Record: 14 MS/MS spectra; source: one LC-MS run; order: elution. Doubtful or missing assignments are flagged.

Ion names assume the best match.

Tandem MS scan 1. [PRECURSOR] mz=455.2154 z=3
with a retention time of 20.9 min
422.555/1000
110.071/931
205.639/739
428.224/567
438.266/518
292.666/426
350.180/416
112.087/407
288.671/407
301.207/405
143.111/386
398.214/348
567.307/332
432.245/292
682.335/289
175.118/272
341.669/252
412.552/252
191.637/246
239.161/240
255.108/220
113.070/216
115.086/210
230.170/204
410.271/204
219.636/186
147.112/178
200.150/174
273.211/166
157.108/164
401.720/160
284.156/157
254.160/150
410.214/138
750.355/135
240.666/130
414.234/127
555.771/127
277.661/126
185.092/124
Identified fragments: 110.071 -> immonium H, 112.087 -> immonium R-NH3, 157.108 -> y1-H2O, 175.118 -> y1, 185.092 -> internal PS, 219.636 -> b2(2+), 230.170 -> cleaved tag, 254.160 -> internal RP, 273.211 -> a1, 284.156 -> b3(2+), 292.666 -> y5-H3PO4(2+), 301.207 -> b1, 341.669 -> b4(2+), 350.180 -> y6-H3PO4(2+), 410.271 -> a2, 422.555 -> p-H3PO4(3+), 428.224 -> y4-H3PO4, 438.266 -> b2, 567.307 -> b3, 682.335 -> b4
Proposed sequence: (+229.16)-AHEDRPSS(+79.97)R
Probability correct: 50%
Competing matches: (+229.16)-AHEDRPS(+79.97)SR - 45%
Localization is not certain.

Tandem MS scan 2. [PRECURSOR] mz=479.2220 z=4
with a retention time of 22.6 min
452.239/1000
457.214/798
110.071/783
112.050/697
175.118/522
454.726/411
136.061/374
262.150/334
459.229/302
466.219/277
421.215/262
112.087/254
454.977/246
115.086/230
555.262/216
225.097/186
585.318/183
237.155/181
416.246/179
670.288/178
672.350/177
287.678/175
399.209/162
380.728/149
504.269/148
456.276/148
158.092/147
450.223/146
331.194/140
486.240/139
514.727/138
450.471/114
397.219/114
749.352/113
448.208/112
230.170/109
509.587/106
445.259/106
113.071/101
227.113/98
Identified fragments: 110.071 -> immonium H, 112.087 -> immonium R-NH3, 158.092 -> y1-NH3, 175.118 -> y1, 225.097 -> internal SH, 230.170 -> cleaved tag, 237.155 -> b2(2+), 262.150 -> y2, 399.209 -> y3, 421.215 -> b9(3+), 452.239 -> b6(2+), 454.726 -> p-H3PO4(4+), 454.977 -> p-H3PO4(4+) isotope, 456.276 -> b2-NH3, 457.214 -> y8-H3PO4(2+), 486.240 -> y4, 514.727 -> y9-H3PO4(2+), 555.262 -> y5-H3PO4, 585.318 -> b3-NH3, 670.288 -> y6-H3PO4, 672.350 -> b4-NH3
Proposed sequence: (+229.16)-SRESVDSRDS(+79.97)SHSR
Probability correct: 80%
Competing matches: (+229.16)-SRESVDSRDSS(+79.97)HSR - 10%; (+229.16)-SRESVDS(+79.97)RDSSHSR - 5%
Localization is not certain.

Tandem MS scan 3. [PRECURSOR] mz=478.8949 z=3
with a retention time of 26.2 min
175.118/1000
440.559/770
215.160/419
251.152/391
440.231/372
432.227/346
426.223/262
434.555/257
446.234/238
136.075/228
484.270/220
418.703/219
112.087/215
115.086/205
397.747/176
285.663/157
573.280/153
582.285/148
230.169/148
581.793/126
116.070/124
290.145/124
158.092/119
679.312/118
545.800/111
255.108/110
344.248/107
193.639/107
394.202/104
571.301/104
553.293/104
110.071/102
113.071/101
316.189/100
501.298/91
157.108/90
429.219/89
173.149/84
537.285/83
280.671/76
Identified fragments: 112.087 -> immonium R-NH3, 136.075 -> immonium Y, 157.108 -> y1-H2O, 158.092 -> y1-NH3, 175.118 -> y1, 193.639 -> b1(2+), 230.169 -> cleaved tag, 251.152 -> b2(2+), 285.663 -> b3-H3PO4(2+), 290.145 -> y2, 418.703 -> y7-H3PO4(2+), 429.219 -> y3-NH3, 446.234 -> p-H3PO4(3+), 484.270 -> b2-NH3, 501.298 -> b2, 581.793 -> b8-H3PO4(2+), 679.312 -> y5-NH3
Proposed sequence: (+229.16)-RDS(+79.97)ASYRDR
Probability correct: 98%
Residues whose order the peaks leave open: S3-R7

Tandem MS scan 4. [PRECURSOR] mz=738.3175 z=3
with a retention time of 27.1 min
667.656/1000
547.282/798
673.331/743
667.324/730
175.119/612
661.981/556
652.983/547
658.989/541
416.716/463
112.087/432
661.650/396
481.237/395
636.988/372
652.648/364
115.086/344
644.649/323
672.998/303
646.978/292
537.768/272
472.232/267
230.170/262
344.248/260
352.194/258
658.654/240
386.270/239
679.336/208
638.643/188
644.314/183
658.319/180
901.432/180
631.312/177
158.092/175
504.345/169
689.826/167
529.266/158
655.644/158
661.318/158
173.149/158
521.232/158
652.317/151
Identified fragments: 112.087 -> immonium R-NH3, 158.092 -> y1-NH3, 175.119 -> y1, 230.170 -> cleaved tag, 386.270 -> b1, 472.232 -> y8-H3PO4(2+), 521.232 -> y8(2+), 529.266 -> y5-H3PO4, 537.768 -> b7-H3PO4(2+)
Proposed sequence: (+229.16)-RTS(+79.97)RC(+57.02)SDEERPSTS(+79.97)R
Probability correct: 15%
Competing matches: (+229.16)-RTS(+79.97)RC(+57.02)S(+79.97)DEERPSTSR - 15%; (+229.16)-RTSRC(+57.02)S(+79.97)DEERPSTS(+79.97)R - 15%; (+229.16)-RT(+79.97)SRC(+57.02)SDEERPSTS(+79.97)R - 10%
Localization is not certain.

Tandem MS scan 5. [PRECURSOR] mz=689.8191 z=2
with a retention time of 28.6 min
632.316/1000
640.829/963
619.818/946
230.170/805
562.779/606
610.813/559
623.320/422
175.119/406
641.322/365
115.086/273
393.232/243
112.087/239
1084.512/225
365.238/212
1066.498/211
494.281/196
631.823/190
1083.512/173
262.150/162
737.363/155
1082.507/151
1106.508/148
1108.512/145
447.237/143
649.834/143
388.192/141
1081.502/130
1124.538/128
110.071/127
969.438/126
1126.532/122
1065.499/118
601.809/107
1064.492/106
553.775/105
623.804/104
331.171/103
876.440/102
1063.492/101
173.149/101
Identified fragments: 112.087 -> immonium R-NH3, 175.119 -> y1, 230.170 -> cleaved tag, 262.150 -> y2, 331.171 -> y3-H3PO4, 365.238 -> a1, 388.192 -> y4-H3PO4, 393.232 -> b1, 447.237 -> b5(2+), 494.281 -> b2, 553.775 -> b8-H3PO4(2+), 623.320 -> b3, 640.829 -> p-H3PO4(2+), 737.363 -> b4, 876.440 -> b5-NH3
Proposed sequence: (+229.16)-YTENRGS(+79.97)SR
Probability correct: 75%
Competing matches: (+229.16)-YTENRGSS(+79.97)R - 25%
Localization is not certain.

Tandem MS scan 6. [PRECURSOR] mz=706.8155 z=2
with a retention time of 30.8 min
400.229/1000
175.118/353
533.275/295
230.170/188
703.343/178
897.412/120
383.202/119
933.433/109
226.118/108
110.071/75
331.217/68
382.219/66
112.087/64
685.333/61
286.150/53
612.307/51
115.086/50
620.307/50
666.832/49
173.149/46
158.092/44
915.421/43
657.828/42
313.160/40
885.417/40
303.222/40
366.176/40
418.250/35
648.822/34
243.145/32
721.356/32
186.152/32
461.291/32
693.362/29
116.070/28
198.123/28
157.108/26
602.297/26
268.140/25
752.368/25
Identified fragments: 112.087 -> immonium R-NH3, 157.108 -> y1-H2O, 158.092 -> y1-NH3, 175.118 -> y1, 198.123 -> internal PQ-CO, 226.118 -> internal PQ, 230.170 -> cleaved tag, 286.150 -> y2-NH3, 303.222 -> a1, 331.217 -> b1, 382.219 -> y3-H2O, 383.202 -> y3-NH3, 400.229 -> y3, 418.250 -> b2, 533.275 -> b3, 602.297 -> b4-H2O, 612.307 -> y5, 620.307 -> b4, 657.828 -> p-H3PO4(2+), 703.343 -> b5-H3PO4, 897.412 -> y8-H3PO4, 915.421 -> b7-H3PO4
Proposed sequence: (+229.16)-TSDST(+79.97)PDPQR
Probability correct: 95%
Residues whose order the peaks leave open: P6-D7, P8-Q9

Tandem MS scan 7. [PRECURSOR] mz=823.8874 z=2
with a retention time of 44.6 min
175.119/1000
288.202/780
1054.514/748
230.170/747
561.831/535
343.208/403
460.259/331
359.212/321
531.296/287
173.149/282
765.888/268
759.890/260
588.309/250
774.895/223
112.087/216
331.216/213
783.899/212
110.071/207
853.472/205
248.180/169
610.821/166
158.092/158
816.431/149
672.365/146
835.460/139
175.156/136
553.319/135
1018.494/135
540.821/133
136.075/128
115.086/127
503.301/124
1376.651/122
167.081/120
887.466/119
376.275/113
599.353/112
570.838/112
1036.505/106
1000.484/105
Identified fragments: 112.087 -> immonium R-NH3, 136.075 -> immonium Y, 158.092 -> y1-NH3, 175.119 -> y1, 230.170 -> cleaved tag, 331.216 -> a1, 343.208 -> y3, 359.212 -> b1, 460.259 -> b2, 503.301 -> a3, 531.296 -> b3, 774.895 -> p-H3PO4(2+), 816.431 -> b6, 887.466 -> b7, 1018.494 -> y10-H3PO4
Proposed sequence: (+229.16)-ETAPTSAYSS(+79.97)PAR
Probability correct: 85%
Competing matches: (+229.16)-ETAPTSAYS(+79.97)SPAR - 10%
Localization is not certain.
Residues whose order the peaks leave open: P4-S6, Y8-S10, P11-A12

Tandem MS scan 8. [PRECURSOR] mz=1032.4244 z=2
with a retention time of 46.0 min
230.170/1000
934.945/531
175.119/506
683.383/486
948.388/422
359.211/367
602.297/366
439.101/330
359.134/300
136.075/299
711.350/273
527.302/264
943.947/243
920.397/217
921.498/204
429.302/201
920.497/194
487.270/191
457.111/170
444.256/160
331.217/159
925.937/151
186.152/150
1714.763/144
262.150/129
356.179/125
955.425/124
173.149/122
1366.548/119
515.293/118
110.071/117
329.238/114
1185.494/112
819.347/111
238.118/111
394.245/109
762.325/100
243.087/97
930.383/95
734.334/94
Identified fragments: 175.119 -> y1, 230.170 -> cleaved tag, 262.150 -> y2, 331.217 -> a1, 359.211 -> b1, 444.256 -> y4-H3PO4, 487.270 -> b2, 515.293 -> y5-H3PO4, 602.297 -> b3, 683.383 -> y7-H3PO4, 734.334 -> a4, 762.325 -> b4, 819.347 -> b5, 920.397 -> a6, 930.383 -> b6-H2O, 948.388 -> b6, 1185.494 -> b9-H3PO4
Proposed sequence: (+229.16)-EQDC(+57.02)GEPAS(+79.97)PAAS(+79.97)ISR
Probability correct: 85%
Competing matches: (+229.16)-EQDC(+57.02)GEPAS(+79.97)PAASIS(+79.97)R - 15%
Localization is not certain.
Residues whose order the peaks leave open: P7-I14

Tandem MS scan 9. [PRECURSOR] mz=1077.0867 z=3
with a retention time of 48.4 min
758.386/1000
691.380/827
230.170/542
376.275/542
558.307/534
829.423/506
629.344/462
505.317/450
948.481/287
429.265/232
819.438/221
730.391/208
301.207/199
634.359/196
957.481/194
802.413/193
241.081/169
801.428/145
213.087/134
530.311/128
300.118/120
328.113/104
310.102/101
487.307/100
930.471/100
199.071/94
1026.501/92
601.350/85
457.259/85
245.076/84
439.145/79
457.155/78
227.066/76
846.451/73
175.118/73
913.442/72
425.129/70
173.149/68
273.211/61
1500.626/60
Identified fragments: 227.066 -> internal ED-H2O, 230.170 -> cleaved tag, 245.076 -> internal ED, 273.211 -> a1, 301.207 -> b1, 376.275 -> y1, 429.265 -> b2, 487.307 -> y2-H2O, 505.317 -> y2, 530.311 -> a3, 558.307 -> b3, 601.350 -> a4, 629.344 -> b4, 634.359 -> y3, 691.380 -> y4, 730.391 -> a5, 758.386 -> b5, 801.428 -> y5-H2O, 802.413 -> y5-NH3, 819.438 -> y5, 829.423 -> b6, 930.471 -> y6-H2O, 948.481 -> y6, 957.481 -> b7, 1026.501 -> b8-H3PO4, 1500.626 -> b12-H3PO4
Proposed sequence: (+229.16)-AQEAEAQS(+79.97)EDDDEDT(+79.97)EEEQGEEK(+229.16)
Probability correct: 99%
Residues whose order the peaks leave open: S8-E17

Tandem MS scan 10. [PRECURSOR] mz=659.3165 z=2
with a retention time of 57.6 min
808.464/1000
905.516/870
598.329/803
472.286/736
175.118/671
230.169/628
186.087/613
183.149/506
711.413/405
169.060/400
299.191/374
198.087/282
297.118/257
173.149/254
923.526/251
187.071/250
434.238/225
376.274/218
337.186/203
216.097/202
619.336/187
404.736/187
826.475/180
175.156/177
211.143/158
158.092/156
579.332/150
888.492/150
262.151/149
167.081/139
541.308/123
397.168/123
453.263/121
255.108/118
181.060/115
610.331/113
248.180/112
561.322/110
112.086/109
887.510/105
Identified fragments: 112.086 -> immonium R-NH3, 158.092 -> y1-NH3, 169.060 -> b2-H2O, 175.118 -> y1, 183.149 -> internal PL-CO, 187.071 -> b2, 198.087 -> internal SQ-H2O, 211.143 -> internal PL, 216.097 -> internal SQ, 262.151 -> y2, 297.118 -> b3-H2O, 404.736 -> y8-H3PO4(2+), 453.263 -> y9-H3PO4(2+), 472.286 -> y4, 541.308 -> y5-H3PO4, 598.329 -> y6-H3PO4, 610.331 -> p-H3PO4(2+), 711.413 -> y7-H3PO4, 808.464 -> y8-H3PO4, 905.516 -> y9-H3PO4
Proposed sequence: (+42.01)-GSQPPLGS(+79.97)PLSR
Probability correct: 99%
Residues whose order the peaks leave open: G1-S2, Q3-S8, P9-L10

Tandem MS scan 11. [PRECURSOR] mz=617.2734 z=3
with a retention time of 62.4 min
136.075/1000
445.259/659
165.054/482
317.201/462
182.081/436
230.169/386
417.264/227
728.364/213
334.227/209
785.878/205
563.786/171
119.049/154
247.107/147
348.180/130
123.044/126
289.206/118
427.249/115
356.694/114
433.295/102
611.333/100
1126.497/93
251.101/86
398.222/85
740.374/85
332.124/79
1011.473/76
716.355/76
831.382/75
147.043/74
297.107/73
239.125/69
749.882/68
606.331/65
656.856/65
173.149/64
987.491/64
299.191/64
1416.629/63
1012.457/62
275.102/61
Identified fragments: 136.075 -> immonium Y, 182.081 -> y1, 230.169 -> cleaved tag, 289.206 -> a1, 297.107 -> y2, 317.201 -> b1, 417.264 -> a2, 427.249 -> b2-H2O, 445.259 -> b2, 563.786 -> b8-H3PO4(2+), 611.333 -> b4-H3PO4, 728.364 -> b11-H3PO4(2+), 740.374 -> b5-H3PO4, 785.878 -> b12-H3PO4(2+), 1012.457 -> y8
Proposed sequence: (+229.16)-SQPS(+79.97)ETERLTDDY
Probability correct: 95%
Residues whose order the peaks leave open: P3-E5, T6-D11

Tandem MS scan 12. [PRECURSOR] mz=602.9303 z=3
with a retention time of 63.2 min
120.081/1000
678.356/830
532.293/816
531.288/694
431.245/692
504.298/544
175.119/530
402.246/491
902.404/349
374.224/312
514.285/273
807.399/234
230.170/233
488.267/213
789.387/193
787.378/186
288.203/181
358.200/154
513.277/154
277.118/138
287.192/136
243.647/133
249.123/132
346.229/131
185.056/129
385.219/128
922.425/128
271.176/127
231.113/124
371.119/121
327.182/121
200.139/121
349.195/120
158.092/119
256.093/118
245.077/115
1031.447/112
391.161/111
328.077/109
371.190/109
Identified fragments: 120.081 -> immonium F, 158.092 -> y1-NH3, 175.119 -> y1, 230.170 -> cleaved tag, 245.077 -> internal DE, 249.123 -> internal EF-CO, 271.176 -> y2-NH3, 277.118 -> internal EF, 287.192 -> b1, 288.203 -> y2, 346.229 -> a2, 374.224 -> b2, 385.219 -> y3-NH3, 391.161 -> internal FEN, 402.246 -> y3, 431.245 -> b3, 504.298 -> a4, 513.277 -> y4-H2O, 514.285 -> b4-H2O, 531.288 -> y4, 532.293 -> b4, 678.356 -> y5, 787.378 -> b7-H3PO4, 789.387 -> y6-H2O, 807.399 -> y6, 902.404 -> b8-H3PO4, 922.425 -> y7, 1031.447 -> b9-H3PO4
Proposed sequence: (+229.16)-GSGTAS(+79.97)DDEFENLR
Probability correct: 98%
Residues whose order the peaks leave open: A5-D7

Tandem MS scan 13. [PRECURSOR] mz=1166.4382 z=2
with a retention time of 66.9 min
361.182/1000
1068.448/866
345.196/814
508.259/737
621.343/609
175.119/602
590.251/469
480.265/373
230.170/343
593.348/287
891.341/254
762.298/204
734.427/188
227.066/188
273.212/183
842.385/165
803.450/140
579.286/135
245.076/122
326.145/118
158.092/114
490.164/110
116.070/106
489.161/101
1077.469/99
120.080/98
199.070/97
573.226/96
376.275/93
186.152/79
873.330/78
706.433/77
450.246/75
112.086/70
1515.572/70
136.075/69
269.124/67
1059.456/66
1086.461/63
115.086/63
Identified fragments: 112.086 -> immonium R-NH3, 136.075 -> immonium Y, 158.092 -> y1-NH3, 175.119 -> y1, 227.066 -> internal ED-H2O, 230.170 -> cleaved tag, 245.076 -> internal ED, 345.196 -> b1, 361.182 -> y3, 480.265 -> a2, 508.259 -> b2, 573.226 -> y5-NH3, 590.251 -> y5, 593.348 -> a3, 621.343 -> b3, 706.433 -> a4, 734.427 -> b4, 762.298 -> y7, 803.450 -> b5-H3PO4, 873.330 -> y8-H2O, 891.341 -> y8
Proposed sequence: (+229.16)-DYLLS(+79.97)ES(+79.97)EDEGDNDGER
Probability correct: 99%
Residues whose order the peaks leave open: S5-D9, G11-D12, N13-D14, G15-E16

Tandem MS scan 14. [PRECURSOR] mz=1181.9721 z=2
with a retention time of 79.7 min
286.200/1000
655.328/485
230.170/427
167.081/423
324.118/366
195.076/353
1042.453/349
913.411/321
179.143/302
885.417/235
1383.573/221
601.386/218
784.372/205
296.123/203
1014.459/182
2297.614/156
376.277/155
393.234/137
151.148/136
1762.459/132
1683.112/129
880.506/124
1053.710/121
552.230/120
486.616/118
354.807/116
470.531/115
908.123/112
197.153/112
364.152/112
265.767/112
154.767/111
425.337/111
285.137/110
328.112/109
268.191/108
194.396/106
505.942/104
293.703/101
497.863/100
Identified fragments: 230.170 -> cleaved tag, 393.234 -> b1, 655.328 -> b3, 784.372 -> b4, 885.417 -> a5, 913.411 -> b5, 1014.459 -> a6, 1042.453 -> b6, 1383.573 -> b9
Proposed sequence: (+229.16)-YFDEEEPEDAPS(+79.97)PELDGD
Probability correct: 90%
Residues whose order the peaks leave open: F2-D3, P7-D9, A10-D18

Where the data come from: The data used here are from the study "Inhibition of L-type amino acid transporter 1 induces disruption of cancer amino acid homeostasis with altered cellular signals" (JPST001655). Sample source (organism): Homo sapiens. Recorded for this sample: material: biliary tract cancer cells; strain: KKU-100; time: 15 min; extract: Fe(III)-IMAC phosphopeptide enrichment. Digest: trypsin. For these measurements the instrument was Q Exactive.